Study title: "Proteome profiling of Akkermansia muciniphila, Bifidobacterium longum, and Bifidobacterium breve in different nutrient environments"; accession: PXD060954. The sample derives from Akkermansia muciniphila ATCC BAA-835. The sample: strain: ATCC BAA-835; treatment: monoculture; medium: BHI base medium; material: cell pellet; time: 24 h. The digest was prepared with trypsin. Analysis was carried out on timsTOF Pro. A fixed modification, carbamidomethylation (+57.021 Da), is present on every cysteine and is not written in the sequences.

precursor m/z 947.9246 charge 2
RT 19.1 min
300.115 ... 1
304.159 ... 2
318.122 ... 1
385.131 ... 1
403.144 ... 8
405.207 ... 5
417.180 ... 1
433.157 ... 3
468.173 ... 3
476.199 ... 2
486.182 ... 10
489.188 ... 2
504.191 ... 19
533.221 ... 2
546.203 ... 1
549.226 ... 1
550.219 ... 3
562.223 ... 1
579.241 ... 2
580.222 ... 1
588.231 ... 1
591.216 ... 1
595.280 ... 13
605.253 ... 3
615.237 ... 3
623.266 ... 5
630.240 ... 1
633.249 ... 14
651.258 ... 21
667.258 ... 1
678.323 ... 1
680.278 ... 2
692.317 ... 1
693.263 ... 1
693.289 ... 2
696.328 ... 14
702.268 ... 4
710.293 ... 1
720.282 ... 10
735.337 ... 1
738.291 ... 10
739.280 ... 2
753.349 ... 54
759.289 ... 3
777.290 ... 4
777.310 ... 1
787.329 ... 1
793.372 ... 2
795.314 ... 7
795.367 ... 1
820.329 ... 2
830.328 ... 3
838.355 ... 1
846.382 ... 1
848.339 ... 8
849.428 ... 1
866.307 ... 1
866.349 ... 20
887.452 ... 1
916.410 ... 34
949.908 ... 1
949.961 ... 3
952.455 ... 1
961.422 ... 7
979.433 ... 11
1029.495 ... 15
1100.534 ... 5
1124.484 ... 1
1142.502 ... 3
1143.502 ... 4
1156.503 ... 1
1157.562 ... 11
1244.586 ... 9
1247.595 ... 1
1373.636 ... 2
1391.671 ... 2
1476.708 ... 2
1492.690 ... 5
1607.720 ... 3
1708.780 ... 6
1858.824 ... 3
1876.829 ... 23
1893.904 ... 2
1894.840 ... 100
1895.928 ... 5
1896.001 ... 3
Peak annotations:
- y2, 304.159
- y3, 405.207
- y4, 595.280
- y5, 696.328
- y6, 753.349
- y7, 916.410
- y8, 1029.495
- y9, 1100.534
- y10, 1157.562
- y11, 1244.586
- y13, 1492.690
- y14, 1607.720
- y15, 1708.780
- b4, 403.144
- b5, 504.191
- b6, 651.258
- b7, 738.291
- b8, 795.314
- b9, 866.349
- b10, 979.433
- b11, 1142.502
- y5-H2O, 678.323
- y6-H2O, 735.337
- y12-H2O, 1373.636
- y14-H2O^2+, 795.367
- y15-NH3^2+, 846.382
- b4-H2O, 385.131
- b5-H2O, 486.182
- b6-H2O, 633.249
- b7-H2O, 720.282
- b8-H2O, 777.310
- b9-H2O, 848.339
- b10-H2O, 961.422
- b11-H2O, 1124.484
- a5, 476.199
- a6, 623.266
- a7, 710.293
- a9, 838.355
- parent, 1894.840
- int DTDT, 433.157
- b11 iso1, 1143.502
ID: ADTDTFSGALYGTW(kyn)TER (0.90)
Elemental formula: C82H119N21O31
Monoisotopic mass: 1893.8381 Da
Intensity explained: 81%
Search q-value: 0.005
Protein match: Outer membrane autotransporter barrel domain protein (Amuc_0687, B2UPY9)
Residues: 885-901
Organism: Akkermansia muciniphila
Precursor neutral mass: 1893.835 Da
Residues the ladder does not order: A1-D2, E16-R17